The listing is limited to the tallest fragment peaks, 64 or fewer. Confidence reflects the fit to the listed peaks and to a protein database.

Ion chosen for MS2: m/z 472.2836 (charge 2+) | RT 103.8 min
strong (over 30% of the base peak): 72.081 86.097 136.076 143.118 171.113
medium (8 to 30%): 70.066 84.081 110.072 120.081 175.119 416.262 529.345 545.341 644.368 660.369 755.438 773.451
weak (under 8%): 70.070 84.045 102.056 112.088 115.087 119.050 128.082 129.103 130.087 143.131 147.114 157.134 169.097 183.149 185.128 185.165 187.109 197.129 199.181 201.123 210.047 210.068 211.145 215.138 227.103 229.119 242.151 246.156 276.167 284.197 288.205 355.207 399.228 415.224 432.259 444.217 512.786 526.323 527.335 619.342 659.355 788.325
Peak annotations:
175.119 y1 +R
246.156 y2 +A
432.259 y3 +K[Carboxymethyl]
545.341 y4 +L
773.451 y6 +VE
171.113 b2 +AV
399.228 b4 +VE
755.438 y6-H2O
143.118 a2
201.123 internal VE-CO
229.119 internal VE
72.081 V immonium
84.045 E-H2O immonium
86.097 L/I immonium
102.056 E immonium
112.088 R-NH3 immonium
Match: AVVELK[Carboxymethyl]AR [75%]
Precursor neutral mass: 942.553 Da

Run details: The study covers Caenorhabditis elegans and Homo sapiens. Digestion of the proteins employed trypsin. Peptides were fragmented with HCD and the spectra were recorded on Q Exactive HF.